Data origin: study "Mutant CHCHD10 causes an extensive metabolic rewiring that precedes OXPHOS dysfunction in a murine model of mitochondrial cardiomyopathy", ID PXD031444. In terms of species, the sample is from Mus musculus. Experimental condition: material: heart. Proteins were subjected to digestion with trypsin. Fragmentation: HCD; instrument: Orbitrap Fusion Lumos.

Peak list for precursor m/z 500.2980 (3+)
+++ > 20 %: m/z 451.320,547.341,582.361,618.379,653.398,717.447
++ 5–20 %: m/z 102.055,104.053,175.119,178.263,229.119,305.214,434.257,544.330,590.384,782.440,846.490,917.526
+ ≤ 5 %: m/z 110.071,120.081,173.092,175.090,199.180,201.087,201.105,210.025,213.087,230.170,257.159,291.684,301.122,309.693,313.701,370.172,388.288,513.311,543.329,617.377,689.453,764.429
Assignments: Imm-E at 102.055, Imm-M at 104.053, internal EA-28 at 173.092, internal EA at 201.087, internal VE at 229.119, y2^2 at 291.684, tag ion at 305.214, b1 at 434.257, y1 at 451.320, b2 at 547.341, y2 at 582.361, a3 at 590.384, b3 at 618.379, y3 at 653.398, a4 at 689.453, b4 at 717.447, y4-18 at 764.429, y4 at 782.440, b5 at 846.490, b6 at 917.526
Ranked matches: {"[TMTpro]-ELAVEAMK[TMTpro]": 0.99}
Molecular formula: C54[13C]14H117N11[15N]4O19S; Share of listed intensity explained: 82%; Bonds covered: 7 of 7; Measured neutral mass: 1497.872 Da; Residues whose order the peaks leave open: none